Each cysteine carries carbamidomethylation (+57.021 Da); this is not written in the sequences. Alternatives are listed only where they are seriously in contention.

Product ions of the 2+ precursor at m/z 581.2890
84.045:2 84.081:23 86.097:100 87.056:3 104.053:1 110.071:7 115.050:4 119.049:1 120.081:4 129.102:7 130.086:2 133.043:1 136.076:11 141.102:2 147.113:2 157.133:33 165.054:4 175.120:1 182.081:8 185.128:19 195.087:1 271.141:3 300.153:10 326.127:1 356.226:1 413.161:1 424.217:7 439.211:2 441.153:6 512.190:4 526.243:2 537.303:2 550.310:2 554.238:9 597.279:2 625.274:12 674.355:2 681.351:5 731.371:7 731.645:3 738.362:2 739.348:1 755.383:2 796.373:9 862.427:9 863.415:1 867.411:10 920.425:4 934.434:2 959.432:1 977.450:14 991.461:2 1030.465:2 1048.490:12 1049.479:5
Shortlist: {"IADMGHLK[GG]Y": "99%"}
Matched intensity: 70% | Cleavages seen: 8 of 8 | Protein match: Proliferating cell nuclear antigen (Pcna, P17918) | Residues: 241-249 | Taxon: Mus musculus | Observed mass: 1160.563 Da | Termini: one end was not made by the enzyme
Assignments: 86.097 (L/I immonium), 104.053 (M immonium), 110.071 (H immonium), 136.076 (Y immonium), 157.133 (a2), 182.081 (y1), 185.128 (b2), 195.087 (internal GH), 300.153 (b3), 326.127 (internal MGH), 356.226 (internal LK[GG]), 424.217 (y2), 439.211 (internal MGHL), 441.153 (internal DMGH), 537.303 (y3), 550.310 (internal GHLK[GG]), 597.279 (a6), 625.274 (b6), 674.355 (y4), 731.371 (y5), 738.362 (b7), 862.427 (y6), 959.432 (y7-H2O), 977.450 (y7), 1030.465 (y8-H2O), 1048.490 (y8)

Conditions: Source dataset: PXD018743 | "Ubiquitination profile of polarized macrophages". Organism of origin: Mus musculus. Experimental condition: material: macrophages; treatment: lipopolysaccharide; extract: K-ε-GG ubiquitin remnant peptide enrichment. Digestion enzyme: trypsin. These are HCD spectra acquired on Q Exactive.